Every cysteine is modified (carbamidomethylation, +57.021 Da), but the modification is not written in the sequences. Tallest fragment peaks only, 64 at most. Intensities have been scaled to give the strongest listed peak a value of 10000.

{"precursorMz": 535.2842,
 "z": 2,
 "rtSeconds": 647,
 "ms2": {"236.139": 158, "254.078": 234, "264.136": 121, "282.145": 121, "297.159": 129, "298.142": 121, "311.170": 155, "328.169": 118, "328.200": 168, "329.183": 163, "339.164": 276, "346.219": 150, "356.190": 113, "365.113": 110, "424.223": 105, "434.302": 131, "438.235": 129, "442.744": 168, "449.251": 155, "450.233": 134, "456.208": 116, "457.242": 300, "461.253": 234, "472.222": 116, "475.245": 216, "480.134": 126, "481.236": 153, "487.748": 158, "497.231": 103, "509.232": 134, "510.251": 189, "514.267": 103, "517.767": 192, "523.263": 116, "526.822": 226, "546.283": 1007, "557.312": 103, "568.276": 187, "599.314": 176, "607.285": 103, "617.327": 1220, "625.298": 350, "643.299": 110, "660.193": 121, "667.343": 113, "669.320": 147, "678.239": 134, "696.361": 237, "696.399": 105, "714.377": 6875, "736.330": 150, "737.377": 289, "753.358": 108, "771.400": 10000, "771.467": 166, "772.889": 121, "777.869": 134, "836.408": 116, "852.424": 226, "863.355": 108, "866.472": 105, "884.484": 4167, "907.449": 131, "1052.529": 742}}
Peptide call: GQLGPAAEQAK, probability 99%
Modifications: none | Molecular formula: C45H76N14O16 | Theoretical neutral mass: 1068.5564 Da | Explained intensity: 78%
Matched peaks:
282.145 b3-17
328.200 y3-18
329.183 y3-17
339.164 b4-17
356.190 b4
442.744 y9(2+)
457.242 y4-18
475.245 y4
497.231 internal PAAEQ
546.283 y5
568.276 internal PAAEQA
599.314 y6-18
617.327 y6
696.361 y7-18
714.377 y7
771.400 y8
852.424 b9
866.472 y9-18
884.484 y9

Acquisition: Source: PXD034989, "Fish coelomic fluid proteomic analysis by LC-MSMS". Sample conditions: organism: Oncorhynchus mykiss. The proteins underwent trypsin digestion. MS/MS acquired on timsTOF Pro.